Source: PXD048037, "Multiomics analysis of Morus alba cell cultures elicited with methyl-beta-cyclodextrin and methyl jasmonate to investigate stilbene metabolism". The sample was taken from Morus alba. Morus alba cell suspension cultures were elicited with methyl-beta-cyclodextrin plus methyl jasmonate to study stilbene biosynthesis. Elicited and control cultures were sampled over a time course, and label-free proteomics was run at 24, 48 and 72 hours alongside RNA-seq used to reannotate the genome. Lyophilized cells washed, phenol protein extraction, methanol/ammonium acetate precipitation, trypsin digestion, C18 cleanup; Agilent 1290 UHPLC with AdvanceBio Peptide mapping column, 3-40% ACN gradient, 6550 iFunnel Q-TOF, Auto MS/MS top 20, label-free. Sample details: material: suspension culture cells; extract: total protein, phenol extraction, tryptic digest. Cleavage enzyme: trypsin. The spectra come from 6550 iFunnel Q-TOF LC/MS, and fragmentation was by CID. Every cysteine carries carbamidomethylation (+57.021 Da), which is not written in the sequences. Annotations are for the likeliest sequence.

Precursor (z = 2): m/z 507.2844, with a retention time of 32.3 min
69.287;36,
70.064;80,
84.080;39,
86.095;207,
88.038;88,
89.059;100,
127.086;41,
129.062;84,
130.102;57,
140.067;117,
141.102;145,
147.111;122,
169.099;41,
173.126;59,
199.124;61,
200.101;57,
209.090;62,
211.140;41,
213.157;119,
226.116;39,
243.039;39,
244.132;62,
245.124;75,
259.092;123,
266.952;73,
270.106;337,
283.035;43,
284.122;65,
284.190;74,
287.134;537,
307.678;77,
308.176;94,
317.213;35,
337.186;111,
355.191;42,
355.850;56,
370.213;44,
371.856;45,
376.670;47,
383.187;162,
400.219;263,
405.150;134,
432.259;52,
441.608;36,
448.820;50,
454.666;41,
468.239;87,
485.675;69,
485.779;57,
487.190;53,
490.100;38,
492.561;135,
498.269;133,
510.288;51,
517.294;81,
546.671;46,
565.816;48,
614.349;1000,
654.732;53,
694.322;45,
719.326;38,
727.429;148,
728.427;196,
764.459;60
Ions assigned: {"y6": 614.349, "b2": 287.134, "b2-NH3": 270.106, "b3": 400.219, "imm L/I": 86.095, "b3-NH3": 383.187, "y7": 727.429, "precursor-H2O++": 498.269, "y1": 147.111, "a1": 88.038, "int(PAEVA)": 468.239, "y5": 517.294, "imm P": 70.064, "y6++": 307.678, "imm K-NH3": 84.080, "y3": 317.213}
Proposed peptides:
1. DK[Carbamyl]IPAEVAK - 90%
Modifications: carbamylation on K2
Formula: C44H76N12O15
Precursor error: -1.0 ppm
Source protein: Heat shock 70 kDa protein, mitochondrial (L484_014800, W9SKK5)
Location: 593-601
Observed mass: 1012.554 Da